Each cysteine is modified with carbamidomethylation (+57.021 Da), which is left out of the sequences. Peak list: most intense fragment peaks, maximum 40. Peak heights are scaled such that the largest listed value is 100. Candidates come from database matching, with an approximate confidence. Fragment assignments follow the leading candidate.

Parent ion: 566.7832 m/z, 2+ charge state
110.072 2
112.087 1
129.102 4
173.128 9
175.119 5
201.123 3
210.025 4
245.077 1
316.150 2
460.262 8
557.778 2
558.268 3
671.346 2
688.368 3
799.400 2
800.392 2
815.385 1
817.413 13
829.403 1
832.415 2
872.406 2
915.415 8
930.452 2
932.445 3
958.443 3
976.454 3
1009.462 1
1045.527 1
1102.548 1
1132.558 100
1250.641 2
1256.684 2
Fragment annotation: imm. R-NH3 at 112.09, a2 at 173.13, y1 at 175.12, b2 at 201.12, b3 at 316.15, y3 at 460.26, parent-H2O^2+ at 557.78, y5-NH3 at 671.35, y5 at 688.37, y6-H2O at 799.40, y6-NH3 at 800.39, y6 at 817.41, b7 at 829.40, y7-NH3 at 915.42, a8 at 930.45, y7 at 932.45, b8 at 958.44, y8 at 1045.53, parent at 1132.56
ID: SLDELDRER
How sure: confident, 99%
Other possibilities: none
PTMs: none
Elemental formula: C45H77N15O19
Precursor mass error: -0.1 ppm
Cleavages seen: 7 of 8
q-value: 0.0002
Species: Acanthamoeba castellanii
Observed mass: 1131.552 Da
Order not fixed by the main ion series: L5-D6

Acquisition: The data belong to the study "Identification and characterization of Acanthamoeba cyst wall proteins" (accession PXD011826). The sample was prepared from Acanthamoeba castellanii str. Neff. The sample: strain: Neff; material: purified mature cyst walls. Digestion protease: trypsin.